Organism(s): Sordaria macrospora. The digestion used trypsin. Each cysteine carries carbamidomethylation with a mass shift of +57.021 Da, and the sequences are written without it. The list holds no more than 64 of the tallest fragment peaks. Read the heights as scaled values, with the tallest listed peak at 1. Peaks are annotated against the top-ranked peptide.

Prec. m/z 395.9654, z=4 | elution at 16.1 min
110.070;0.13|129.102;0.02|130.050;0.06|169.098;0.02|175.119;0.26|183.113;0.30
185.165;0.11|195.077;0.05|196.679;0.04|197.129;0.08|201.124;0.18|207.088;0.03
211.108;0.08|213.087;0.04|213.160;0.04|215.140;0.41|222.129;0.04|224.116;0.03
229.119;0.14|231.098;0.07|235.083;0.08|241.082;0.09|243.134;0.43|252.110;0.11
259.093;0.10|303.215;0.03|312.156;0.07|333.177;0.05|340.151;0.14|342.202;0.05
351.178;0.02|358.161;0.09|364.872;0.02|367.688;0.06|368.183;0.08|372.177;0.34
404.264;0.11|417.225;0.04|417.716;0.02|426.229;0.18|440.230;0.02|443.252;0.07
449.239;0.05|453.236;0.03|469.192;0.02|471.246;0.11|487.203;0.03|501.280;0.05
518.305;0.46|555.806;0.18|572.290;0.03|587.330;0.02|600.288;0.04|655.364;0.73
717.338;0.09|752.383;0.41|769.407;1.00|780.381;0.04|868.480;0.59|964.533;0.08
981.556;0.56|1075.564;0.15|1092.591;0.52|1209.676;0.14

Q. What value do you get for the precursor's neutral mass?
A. By the relation M = (m/z − 1.00728) × 4, M is 1579.832 Da.

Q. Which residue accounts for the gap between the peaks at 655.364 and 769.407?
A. A difference of 114.043 is observed; it matches asparagine (N), residue mass 114.043.

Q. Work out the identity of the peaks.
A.
- 175.12: y(1)
- 303.22: y(2)
- 404.26: y(3)
- 518.31: y(4)
- 655.36: y(5)
- 769.41: y(6)
- 868.48: y(7)
- 981.56: y(8)
- 555.81: y(9)²⁺
- 1209.68: y(10)
- 243.13: b(2)
- 372.18: b(3)
- 471.25: b(4)
- 600.29: b(5)
- 501.28: y(4)-NH3
- 752.38: y(6)-NH3
- 426.23: y(7)-NH3²⁺
- 964.53: y(8)-NH3
- 1092.59: y(9)-H2O
- 453.24: b(4)-H2O
- 215.14: a(2)
- 443.25: a(4)
- 572.29: a(5)
- 185.17: int LV-CO
- 201.12: int EV-CO
- 211.11: int EV-H2O
- 213.16: int LV
- 224.12: int NH-CO
- 229.12: int EV
- 231.10: int EE-CO
- 241.08: int EE-H2O
- 252.11: int NH
- 259.09: int EE
- 340.15: int EEV-H2O
- 342.20: int VEL
- 351.18: int VNH
- 358.16: int EEV
- 487.20: int EEVE
- 110.07: imm H

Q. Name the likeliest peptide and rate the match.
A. LEEVELVNHNTKR
Estimated confidence: secure, 99%

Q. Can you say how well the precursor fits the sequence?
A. Referenced to the computed m/z of 395.9652, the error is +0.4 ppm.

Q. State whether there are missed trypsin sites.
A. 1: after K12.

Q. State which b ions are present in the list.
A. b2, b3, b4 and b5.

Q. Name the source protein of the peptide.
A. NADH-cytochrome b5 reductase (SMACR_02843, A0A8S8ZPZ1), residues 99 to 111.